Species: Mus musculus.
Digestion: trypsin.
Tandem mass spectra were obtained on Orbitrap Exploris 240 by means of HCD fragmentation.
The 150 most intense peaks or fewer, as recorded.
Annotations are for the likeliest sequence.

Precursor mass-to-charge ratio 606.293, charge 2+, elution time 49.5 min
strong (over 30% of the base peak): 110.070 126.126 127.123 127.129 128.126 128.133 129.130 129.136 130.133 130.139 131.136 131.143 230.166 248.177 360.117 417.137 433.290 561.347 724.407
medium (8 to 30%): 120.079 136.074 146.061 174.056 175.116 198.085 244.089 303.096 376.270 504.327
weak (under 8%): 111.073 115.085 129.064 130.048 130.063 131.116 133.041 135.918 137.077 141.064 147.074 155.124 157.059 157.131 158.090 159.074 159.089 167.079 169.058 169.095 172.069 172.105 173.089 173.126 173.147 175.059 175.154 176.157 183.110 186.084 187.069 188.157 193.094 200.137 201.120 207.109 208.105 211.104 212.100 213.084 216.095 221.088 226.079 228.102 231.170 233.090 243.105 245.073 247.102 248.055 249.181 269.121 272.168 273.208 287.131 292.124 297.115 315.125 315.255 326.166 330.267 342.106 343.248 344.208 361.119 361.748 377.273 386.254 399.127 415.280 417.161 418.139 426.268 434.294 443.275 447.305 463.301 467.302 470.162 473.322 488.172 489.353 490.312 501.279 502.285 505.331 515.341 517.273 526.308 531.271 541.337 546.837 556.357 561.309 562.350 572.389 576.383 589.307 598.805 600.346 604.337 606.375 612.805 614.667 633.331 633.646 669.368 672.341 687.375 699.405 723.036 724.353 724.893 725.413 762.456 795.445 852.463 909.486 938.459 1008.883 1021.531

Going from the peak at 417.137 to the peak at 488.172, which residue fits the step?
The spacing of 71.035 matches alanine (A), whose residue mass is 71.037.

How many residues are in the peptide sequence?
A total of 10 residues.

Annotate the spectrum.
376.270  y1
433.290  y2
504.327  y3
561.347  y4
724.407  y5
795.445  y6
852.463  y7
909.486  y8
174.056  b1
303.096  b2
360.117  b3
417.137  b4
488.172  b5
415.280  y2-H2O
342.106  b3-H2O
399.127  b4-H2O
470.162  b5-H2O
146.061  a1
129.064  GA internal
159.074  EG-CO internal
169.058  EG-H2O internal
186.084  GGA internal
187.069  EG internal
193.094  YG-CO internal
221.088  YG internal
226.079  EGG-H2O internal
244.089  EGG internal
292.124  GAY internal
315.125  EGGA internal
136.074  Y immonium
230.166  intact tag
126.126  tag reporter
127.123  tag reporter
127.129  tag reporter
128.126  tag reporter
128.133  tag reporter
129.130  tag reporter
129.136  tag reporter
130.133  tag reporter
130.139  tag reporter
131.136  tag reporter
131.143  tag reporter
137.077  Y immonium isotope
175.059  b1 isotope
231.170  intact tag isotope
361.119  b3 isotope
377.273  y1 isotope
418.139  b4 isotope
434.294  y2 isotope
505.331  y3 isotope
562.350  y4 isotope
725.413  y5 isotope

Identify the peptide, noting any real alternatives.
[+42.0106]-MEGGAYGAGK[+229.1629], probability 99%

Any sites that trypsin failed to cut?
No missed sites.

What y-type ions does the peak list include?
y1, y2, y3, y4, y5, y6, y7 and y8.

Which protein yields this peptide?
Synaptogyrin-1 (Syngr1, O55100), residues 1 to 10.